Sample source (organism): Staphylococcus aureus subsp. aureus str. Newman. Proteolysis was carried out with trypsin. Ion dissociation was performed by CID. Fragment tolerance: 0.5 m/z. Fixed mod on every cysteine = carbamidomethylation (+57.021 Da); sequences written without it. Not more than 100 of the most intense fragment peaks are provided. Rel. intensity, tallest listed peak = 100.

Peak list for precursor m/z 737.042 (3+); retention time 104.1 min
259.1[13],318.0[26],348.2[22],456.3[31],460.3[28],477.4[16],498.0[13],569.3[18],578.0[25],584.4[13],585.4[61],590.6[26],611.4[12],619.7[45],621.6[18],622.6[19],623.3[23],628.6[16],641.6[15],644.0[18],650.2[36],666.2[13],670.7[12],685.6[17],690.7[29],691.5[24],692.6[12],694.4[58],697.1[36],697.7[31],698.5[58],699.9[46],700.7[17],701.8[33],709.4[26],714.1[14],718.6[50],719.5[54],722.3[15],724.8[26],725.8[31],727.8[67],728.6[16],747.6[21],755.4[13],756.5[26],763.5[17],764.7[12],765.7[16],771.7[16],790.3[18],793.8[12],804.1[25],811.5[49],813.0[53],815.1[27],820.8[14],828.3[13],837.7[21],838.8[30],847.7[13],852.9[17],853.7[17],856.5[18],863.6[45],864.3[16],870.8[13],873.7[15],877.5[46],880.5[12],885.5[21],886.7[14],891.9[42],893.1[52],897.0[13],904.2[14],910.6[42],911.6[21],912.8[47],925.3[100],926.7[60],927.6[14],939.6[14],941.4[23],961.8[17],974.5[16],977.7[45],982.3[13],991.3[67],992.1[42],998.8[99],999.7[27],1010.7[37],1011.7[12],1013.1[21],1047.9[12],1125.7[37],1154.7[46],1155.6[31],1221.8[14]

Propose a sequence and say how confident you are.
#1 FHGGSATNIVADEVILEAEAR(+10.01)	almost certain

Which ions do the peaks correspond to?
mz,ion
456.3,y4
578.0,y10^2+
585.4,y5
650.2,b13^2+
698.5,y6
699.9,b14^2+
719.5,y13^2+
747.6,b15-H2O^2+
755.4,b8-NH3
756.5,b15^2+
804.1,b16-H2O^2+
811.5,y7
813.0,b16^2+
877.5,b17^2+
885.5,b9
904.2,b18-H2O^2+
910.6,y8
911.6,y8 iso1
977.7,b19^2+
1013.1,b20^2+
1154.7,y10
1155.6,y10 iso1

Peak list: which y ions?
y4, y5, y6, y7, y8, y10 and y13.

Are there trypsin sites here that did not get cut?
Zero.